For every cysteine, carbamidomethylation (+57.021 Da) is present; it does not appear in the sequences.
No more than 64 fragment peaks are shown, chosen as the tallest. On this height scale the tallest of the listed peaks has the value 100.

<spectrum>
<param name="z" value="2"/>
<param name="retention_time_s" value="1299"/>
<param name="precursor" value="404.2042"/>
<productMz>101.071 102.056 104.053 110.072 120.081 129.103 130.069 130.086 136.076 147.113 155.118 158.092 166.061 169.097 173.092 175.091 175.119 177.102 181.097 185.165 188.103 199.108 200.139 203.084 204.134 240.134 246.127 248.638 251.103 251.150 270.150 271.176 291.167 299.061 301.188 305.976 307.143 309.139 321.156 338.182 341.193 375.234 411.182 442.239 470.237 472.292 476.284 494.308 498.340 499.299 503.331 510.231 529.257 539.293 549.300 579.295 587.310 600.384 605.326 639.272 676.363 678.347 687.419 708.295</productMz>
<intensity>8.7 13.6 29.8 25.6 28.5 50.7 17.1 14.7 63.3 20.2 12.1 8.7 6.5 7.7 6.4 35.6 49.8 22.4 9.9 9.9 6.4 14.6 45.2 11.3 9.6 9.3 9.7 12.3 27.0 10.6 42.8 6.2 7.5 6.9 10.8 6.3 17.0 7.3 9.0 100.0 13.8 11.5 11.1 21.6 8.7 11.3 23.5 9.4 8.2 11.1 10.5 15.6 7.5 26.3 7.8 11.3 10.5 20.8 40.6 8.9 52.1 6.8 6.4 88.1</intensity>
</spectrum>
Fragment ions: 175.119 is y1; 375.234 is y3; 476.284 is y4; 605.326 is y5; 676.363 is y6; 203.084 is b2; 158.092 is y1-NH3; 271.176 is y2-NH3; 587.310 is y5-H2O; 175.091 is a2; 102.056 is immonium E; 104.053 is immonium M
Top hit: MAETSLR
ID confidence: 99%
Precursor error: -2.2 ppm | Bonds covered: 5 of 6 | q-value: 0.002 | Observed mass: 806.394 Da | Residues whose order the peaks leave open: S5-L6

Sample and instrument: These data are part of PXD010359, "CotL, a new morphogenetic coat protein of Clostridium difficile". The origin of the sample is Clostridioides difficile 630. Sample conditions: strain: 630; material: spores; extract: total spore proteins, urea 8 M. Cleaved with trypsin. The instrument was Q Exactive HF, and the fragmentation method was HCD.